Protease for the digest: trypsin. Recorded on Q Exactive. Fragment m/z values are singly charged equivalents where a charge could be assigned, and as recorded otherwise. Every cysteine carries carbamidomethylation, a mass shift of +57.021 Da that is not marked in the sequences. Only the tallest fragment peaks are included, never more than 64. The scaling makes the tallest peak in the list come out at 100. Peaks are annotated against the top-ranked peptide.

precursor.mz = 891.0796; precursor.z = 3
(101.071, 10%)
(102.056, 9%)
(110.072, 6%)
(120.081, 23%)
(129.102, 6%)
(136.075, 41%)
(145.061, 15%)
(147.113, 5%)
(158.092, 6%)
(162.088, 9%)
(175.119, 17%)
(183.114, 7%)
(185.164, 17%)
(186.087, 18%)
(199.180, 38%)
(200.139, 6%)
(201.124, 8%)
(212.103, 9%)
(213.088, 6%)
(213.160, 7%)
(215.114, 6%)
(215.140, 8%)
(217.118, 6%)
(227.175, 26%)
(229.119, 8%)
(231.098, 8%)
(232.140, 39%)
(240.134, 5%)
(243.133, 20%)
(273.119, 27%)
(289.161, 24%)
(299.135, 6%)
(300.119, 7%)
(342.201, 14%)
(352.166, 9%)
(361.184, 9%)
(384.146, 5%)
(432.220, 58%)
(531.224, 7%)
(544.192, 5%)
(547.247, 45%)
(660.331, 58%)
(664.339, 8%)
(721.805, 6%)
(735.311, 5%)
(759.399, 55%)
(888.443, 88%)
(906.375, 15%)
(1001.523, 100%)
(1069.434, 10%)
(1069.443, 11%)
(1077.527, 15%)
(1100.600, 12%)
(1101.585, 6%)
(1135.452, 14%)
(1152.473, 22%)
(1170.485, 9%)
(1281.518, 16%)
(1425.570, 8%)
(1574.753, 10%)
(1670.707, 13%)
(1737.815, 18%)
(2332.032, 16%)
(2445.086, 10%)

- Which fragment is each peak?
  101.071 [imm. Q], 102.056 [imm. E], 120.081 [imm. F], 136.075 [imm. Y], 145.061 [internal-SG], 158.092 [y1-NH3], 175.119 [y1], 185.164 [internal-VI-CO], 186.087 [internal-GQ], 201.124 [internal-EV-CO], 212.103 [internal-PN], 213.088 [internal-TE-H2O], 213.160 [internal-VI], 215.114 [y2-NH3], 215.140 [internal-IE-CO], 229.119 [internal-EV], 231.098 [internal-TE], 232.140 [y2], 243.133 [internal-IE], 273.119 [internal-SGQ], 299.135 [internal-PNS], 342.201 [internal-VIE], 361.184 [y3], 432.220 [y4], 531.224 [b5], 547.247 [y5], 660.331 [y6], 735.311 [b7], 759.399 [y7], 888.443 [y8], 906.375 [b9], 1001.523 [y9], 1069.443 [b10], 1100.600 [y10], 1152.473 [b11-H2O], 1170.485 [b11], 1281.518 [b12-H2O], 1425.570 [b14-H2O], 1670.707 [b16]

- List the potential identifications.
  MPNSTGFGNYTESGQVIEVIDAEGR [0.99]